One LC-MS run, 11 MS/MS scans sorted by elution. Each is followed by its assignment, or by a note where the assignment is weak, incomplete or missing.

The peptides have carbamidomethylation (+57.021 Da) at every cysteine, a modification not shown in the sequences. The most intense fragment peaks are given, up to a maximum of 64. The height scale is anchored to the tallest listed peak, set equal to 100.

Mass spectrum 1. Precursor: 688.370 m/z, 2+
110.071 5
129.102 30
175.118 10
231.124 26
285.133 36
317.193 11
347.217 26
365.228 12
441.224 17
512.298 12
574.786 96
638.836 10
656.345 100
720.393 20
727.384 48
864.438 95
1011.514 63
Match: VKHFHAPGGNGVR, very strong
Modified residues: none; Elemental formula: C61H94N22O15
Ions assigned: y1 175.118, y7 656.345, y8 727.384, y9 864.438, y10 1011.514, y11^2 574.786, y12^2 638.836, b3 365.228, b4 512.298, b6 720.393, b3-H2O 347.217, int. HF 285.133, Imm-H 110.071

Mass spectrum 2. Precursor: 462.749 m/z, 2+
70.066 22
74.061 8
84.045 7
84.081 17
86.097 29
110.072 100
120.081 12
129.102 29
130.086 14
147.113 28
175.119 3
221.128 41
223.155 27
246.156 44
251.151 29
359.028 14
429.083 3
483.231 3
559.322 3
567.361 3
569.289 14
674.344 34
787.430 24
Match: HLDELAAR, very strong
Modified residues: none; Elemental formula: C39H65N13O13
Ions assigned: y1 175.119, y2 246.156, y5 559.322, y6 674.344, y7 787.430, b2 251.151, a2 223.155, Imm-E-H2O 84.045, Imm-L/I 86.097, Imm-H 110.072

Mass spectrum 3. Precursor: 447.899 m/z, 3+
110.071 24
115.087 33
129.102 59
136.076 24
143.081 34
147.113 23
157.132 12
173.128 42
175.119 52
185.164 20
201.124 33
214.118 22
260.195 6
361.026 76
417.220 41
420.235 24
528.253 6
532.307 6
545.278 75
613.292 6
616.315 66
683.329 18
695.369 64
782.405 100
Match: AAALNGDIAQNQR, very strong
Modified residues: none; Elemental formula: C54H92N20O20
Ions assigned: y1 175.119, y3 417.220, y4 545.278, y5 616.315, b2 143.081, b3 214.118, b7 613.292, y4-NH3 528.253, a2 115.087

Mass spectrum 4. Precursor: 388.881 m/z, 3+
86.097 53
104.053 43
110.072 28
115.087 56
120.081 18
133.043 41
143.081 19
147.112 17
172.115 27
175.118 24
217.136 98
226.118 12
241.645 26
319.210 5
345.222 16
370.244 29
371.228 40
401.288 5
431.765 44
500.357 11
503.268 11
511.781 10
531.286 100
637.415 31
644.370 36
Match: AACPQHVLLR, very strong
Modified residues: only the fixed ones; Elemental formula: C50H85N17O13S
Ions assigned: y1 175.118, y3 401.288, y4 500.357, y5 637.415, y5^2 319.210, y7^2 431.765, y8^2 511.781, b2 143.081, y8-NH3^2 503.268, a2 115.087, Imm-L/I 86.097, Imm-H 110.072, Imm-C(cam) 133.043

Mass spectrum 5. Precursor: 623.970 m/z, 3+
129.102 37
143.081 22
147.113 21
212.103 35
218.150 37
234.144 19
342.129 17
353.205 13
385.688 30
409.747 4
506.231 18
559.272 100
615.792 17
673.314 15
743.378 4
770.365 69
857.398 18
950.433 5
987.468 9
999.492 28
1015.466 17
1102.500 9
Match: AAVSFHGTLDTPNPEDAK, strong
Modified residues: none; Elemental formula: C81H124N22O29
Ions assigned: y1 147.113, y2 218.150, y5 559.272, y6 673.314, y7 770.365, y7^2 385.688, b2 143.081, b10 999.492, y1-H2O 129.102, int. PN 212.103, int. PED 342.129
Likely interfering peptide: RAYDFGFSASK/2 at m/z 624.80, with y2 234.144, b4 506.231, b7 857.398, b9 1015.466, b10 1102.500

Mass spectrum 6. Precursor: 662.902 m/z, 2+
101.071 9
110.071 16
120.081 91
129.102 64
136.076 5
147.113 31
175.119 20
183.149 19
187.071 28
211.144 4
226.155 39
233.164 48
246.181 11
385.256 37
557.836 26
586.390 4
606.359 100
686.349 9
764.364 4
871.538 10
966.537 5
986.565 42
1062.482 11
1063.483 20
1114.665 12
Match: LPKDWVVQIVK, very strong
Modified residues: none; Elemental formula: C64H105N15O15
Ions assigned: y1 147.113, y2 246.181, y5 586.390, y7 871.538, y8 986.565, y9 1114.665, y9^2 557.836, y10^2 606.359, b2 211.144, b8 966.537, y1-H2O 129.102, a2 183.149, Imm-Q 101.071

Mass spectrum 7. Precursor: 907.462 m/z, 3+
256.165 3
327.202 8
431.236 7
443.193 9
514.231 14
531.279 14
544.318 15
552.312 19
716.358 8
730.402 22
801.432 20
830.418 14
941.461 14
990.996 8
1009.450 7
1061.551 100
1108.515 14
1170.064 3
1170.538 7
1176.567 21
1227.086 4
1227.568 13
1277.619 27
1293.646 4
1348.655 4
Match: PTKPQPPIAQADQATDPYAWLQQR, strong
Modified residues: none; Elemental formula: C122H186N34O37
Ions assigned: y3 431.236, y4 544.318, y5 730.402, y6 801.432, y8 1061.551, y8^2 531.279, y9 1176.567, y10 1277.619, y11 1348.655, b3 327.202, b5 552.312, b16^2 830.418

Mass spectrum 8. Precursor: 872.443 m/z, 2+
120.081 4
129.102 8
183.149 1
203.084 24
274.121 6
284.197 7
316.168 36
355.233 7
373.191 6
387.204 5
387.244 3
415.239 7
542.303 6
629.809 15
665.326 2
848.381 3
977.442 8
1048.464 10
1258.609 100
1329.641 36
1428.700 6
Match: MALVAPLAECIEAAER, strong
Modified residues: only the fixed ones; Elemental formula: C74H126N20O24S2
Ions assigned: y7 848.381, y8 977.442, y9 1048.464, y11 1258.609, y11^2 629.809, y12 1329.641, y12^2 665.326, y13 1428.700, b2 203.084, b3 316.168, b4 415.239, a4 387.244, int. CI 274.121, int. ALV 284.197, int. ALVA 355.233

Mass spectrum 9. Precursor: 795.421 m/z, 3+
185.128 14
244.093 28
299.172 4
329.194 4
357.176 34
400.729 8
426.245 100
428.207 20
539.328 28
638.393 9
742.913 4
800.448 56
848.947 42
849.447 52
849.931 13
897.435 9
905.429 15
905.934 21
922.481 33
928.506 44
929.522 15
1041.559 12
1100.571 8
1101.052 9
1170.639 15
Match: ALNELFPDWKELGAPLNTEVK, strong
Modified residues: none; Elemental formula: C110H170N26O33
Ions assigned: y7 800.448, y7^2 400.729, y9 928.506, y11 1170.639, y13^2 742.913, y15^2 848.947, y16^2 922.481, y19^2 1100.571, b2 185.128, b3 299.172, b4 428.207, int. NE 244.093, int. LNE 357.176, y15^2 M+1 849.447

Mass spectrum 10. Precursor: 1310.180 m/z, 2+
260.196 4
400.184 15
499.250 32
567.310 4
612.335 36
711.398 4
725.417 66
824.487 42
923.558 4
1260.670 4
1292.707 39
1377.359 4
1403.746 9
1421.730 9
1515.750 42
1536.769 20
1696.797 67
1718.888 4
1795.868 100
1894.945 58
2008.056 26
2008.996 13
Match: AAQEVLLVVCDEPTSITDAYALIK, strong
Modified residues: only the fixed ones; Elemental formula: C116H191N27O39S
Ions assigned: y2 260.196, y12 1292.707, y13 1421.730, y14 1536.769, y15 1696.797, y16 1795.868, y17 1894.945, y18 2008.056, b4 400.184, b5 499.250, b6 612.335, b7 725.417, b8 824.487, b9 923.558, y13-H2O 1403.746

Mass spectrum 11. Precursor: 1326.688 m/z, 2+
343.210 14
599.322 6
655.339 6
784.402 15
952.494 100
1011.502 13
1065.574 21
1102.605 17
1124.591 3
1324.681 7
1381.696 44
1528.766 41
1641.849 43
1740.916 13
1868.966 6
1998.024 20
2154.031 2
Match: AGIDAAGVEQVLFGCVLPAGQGQAPAR, moderate or AGLDAAGVEQVLFGCVLPAGQGQAPAR, very weak
Ions assigned under the best match: y3 343.210, y6 599.322, y8 784.402, y10 952.494, y11 1065.574, y13 1324.681, y14 1381.696, y15 1528.766, y16 1641.849, y17 1740.916, y19 1998.024, b8 655.339, b11 1011.502, b12 1124.591, b19 1868.966

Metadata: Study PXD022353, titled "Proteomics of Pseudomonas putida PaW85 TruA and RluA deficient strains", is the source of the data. The sample originates from Pseudomonas putida KT2440. The proteins were cleaved with trypsin. Measurements were performed with LTQ Orbitrap XL as the instrument.